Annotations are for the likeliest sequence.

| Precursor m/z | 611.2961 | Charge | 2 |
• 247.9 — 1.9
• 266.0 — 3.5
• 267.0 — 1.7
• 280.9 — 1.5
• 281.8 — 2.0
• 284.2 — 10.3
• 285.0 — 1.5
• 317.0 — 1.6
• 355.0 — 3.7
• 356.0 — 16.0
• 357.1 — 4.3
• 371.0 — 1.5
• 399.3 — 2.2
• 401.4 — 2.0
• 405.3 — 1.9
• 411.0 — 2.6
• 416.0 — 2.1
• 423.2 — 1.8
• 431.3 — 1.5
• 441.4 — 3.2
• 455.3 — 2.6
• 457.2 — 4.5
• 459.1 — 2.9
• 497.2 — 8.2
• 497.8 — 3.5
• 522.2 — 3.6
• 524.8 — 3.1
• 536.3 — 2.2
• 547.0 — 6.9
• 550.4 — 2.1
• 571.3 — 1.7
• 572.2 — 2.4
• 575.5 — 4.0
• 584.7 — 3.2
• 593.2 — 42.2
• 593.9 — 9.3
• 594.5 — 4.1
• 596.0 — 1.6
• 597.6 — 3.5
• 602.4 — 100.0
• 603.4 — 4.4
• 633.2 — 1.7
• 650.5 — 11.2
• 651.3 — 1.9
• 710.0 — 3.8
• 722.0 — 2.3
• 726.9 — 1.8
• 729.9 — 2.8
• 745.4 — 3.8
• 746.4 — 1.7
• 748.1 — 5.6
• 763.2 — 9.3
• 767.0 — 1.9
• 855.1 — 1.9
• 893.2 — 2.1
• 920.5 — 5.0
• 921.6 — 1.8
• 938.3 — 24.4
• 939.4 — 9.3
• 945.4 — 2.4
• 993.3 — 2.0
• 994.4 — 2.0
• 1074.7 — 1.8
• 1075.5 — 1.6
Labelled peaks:
284.2,y2 +HK
399.3,y3 +D
593.2,y5 +HG
650.5,y6 +G
763.2,y7 +I
497.2,y9(2+) +TE
459.1,b4
572.2,b5 +I
938.3,b9
745.4,y7-H2O
920.5,b9-H2O
602.4,p-H2O(2+)
651.3,y6 isotope
746.4,y7-H2O isotope
921.6,b9-H2O isotope
939.4,b9 isotope
Putative peptide: EVTEIGHGDHK (almost certain)
Formula: C51H80N16O19
Theoretical neutral mass: 1220.5786 Da
Cleavages seen: 6 of 10
Neutral mass: 1220.578 Da
Stretches of unproven order: E1-V2, T3-E4, H7-G8, H10-K11

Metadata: Taxon: Ceratopteris richardii. Experimental condition: run type: fraction series; material: frond extract; extract: native extract, size exclusion chromatography. Proteins were digested with trypsin. MS/MS acquired on Orbitrap Fusion. Low-resolution MS/MS; allow 0.5 m/z on fragment masses.